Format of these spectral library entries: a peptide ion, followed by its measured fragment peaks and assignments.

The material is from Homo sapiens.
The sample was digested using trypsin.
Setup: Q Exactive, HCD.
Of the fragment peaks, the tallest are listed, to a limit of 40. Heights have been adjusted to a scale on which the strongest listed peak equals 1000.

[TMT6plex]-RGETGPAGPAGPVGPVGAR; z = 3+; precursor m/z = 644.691
141.102|125 <internal PA-28>
155.081|322 <internal GP>
169.097|103 <internal PA>
169.133|312
175.119|229 <y1>
226.119|175 <internal GPA>
230.170|200 <tag ion>
248.181|297
254.150|145 <internal GPV>
303.178|107 <y3>
365.705|220 <b5^2+>
414.232|467 <b6^2+>
435.753|537
449.751|418 <b7^2+>
464.264|166
478.261|840 <b8^2+>
499.298|390 <y5>
526.788|357 <b9^2+>
539.293|136 <y6-17>
548.308|255
556.320|1000 <y6>
562.306|350 <b10^2+>
590.817|378 <b11^2+>
655.389|326 <y7>
713.377|262 <b5-17>
717.389|112 <b14^2+>
730.403|261 <b5>
752.441|777 <y8>
809.463|954 <y9>
870.499|343 <a7>
880.500|583 <y10>
898.494|206 <b7>
927.522|223 <a8>
938.489|158 <b8-17>
955.516|533 <b8>
977.554|337 <y11>
1034.576|231 <y12>
1095.610|175
1105.611|132 <y13>
1180.627|188 <b11>
How sure: 99%

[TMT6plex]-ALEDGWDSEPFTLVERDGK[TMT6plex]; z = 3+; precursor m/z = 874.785
120.081|89 <Imm-F>
159.091|231 <Imm-W>
188.159|94
230.170|1000 <tag ion>
248.180|212
273.212|181 <a1>
301.207|463 <b1>
328.166|125 <internal PFT-18>
343.253|92
346.176|115 <internal PFT>
352.715|155 <y4^2+>
376.276|185 <y1>
386.296|92 <a2>
414.291|307 <b2>
433.297|478 <y2>
456.338|107
543.334|242 <b3>
548.325|116 <y3>
658.361|651 <b4>
687.392|85 <y4-17>
695.897|696 <y10^2+>
715.381|263 <b5>
803.935|422 <y12^2+>
816.440|152 <y5-17>
820.475|94
820.977|364
861.449|87 <y13^2+>
901.461|109 <b6>
982.997|304 <y15^2+>
1016.487|401 <b7>
1041.010|82
1204.568|86 <a9>
1214.553|95 <b9-18>
1232.558|378 <b9>
1233.112|194
1373.767|86 <y10-17>
1390.788|327 <y10>
1448.737|85
1452.741|85
1606.866|86 <y12>
How sure: 99%

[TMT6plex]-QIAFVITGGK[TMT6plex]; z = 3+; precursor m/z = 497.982
120.081|214 <Imm-F>
159.077|37 <internal TG>
185.165|29
215.139|42 <internal IT>
230.170|315 <tag ion>
248.181|46
271.678|49
317.204|33
330.234|62 <a1>
358.229|300 <b1>
376.276|195 <y1>
416.270|88 <y2-17>
433.297|284 <y2>
443.318|64 <a2>
463.308|32
471.313|385 <b2>
477.323|180
489.315|28
490.319|671 <y3>
514.356|48 <a3>
529.355|81
541.345|35
542.350|857 <b3>
547.341|29
586.337|80
586.381|52
590.410|29
591.367|570 <y4>
601.349|32
603.404|45
647.430|84
661.424|156 <a4>
686.441|56 <y5-18>
688.415|40
689.419|1000 <b4>
704.451|80 <y5>
714.435|105
760.492|81 <a5>
788.487|365 <b5>
884.539|34 <b6-17>
How sure: 99%

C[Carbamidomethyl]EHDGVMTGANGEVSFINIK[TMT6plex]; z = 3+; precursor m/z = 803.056
120.081|263 <Imm-F>
136.076|54
138.055|155
159.092|55
175.119|150
176.160|56
186.153|56
207.112|54
230.170|783 <tag ion>
248.180|458
301.114|48 <internal NGE>
322.188|71
345.196|175
376.276|1000 <y1>
416.271|59
444.265|179
473.326|61
489.361|305 <y2>
572.325|258
586.377|60 <y3-17>
603.403|511 <y3>
615.237|56 <b12^2+>
642.344|75
685.406|84
694.035|54
698.256|344 <b6>
716.486|272 <y4>
723.389|48
829.297|178 <b7>
863.553|87 <y5>
926.915|50
930.337|69 <b8>
950.588|148 <y6>
987.367|56 <b9>
1049.654|64 <y7>
1058.404|135 <b10>
1326.203|56
1955.821|51
2245.223|55
2422.668|52
How sure: 99%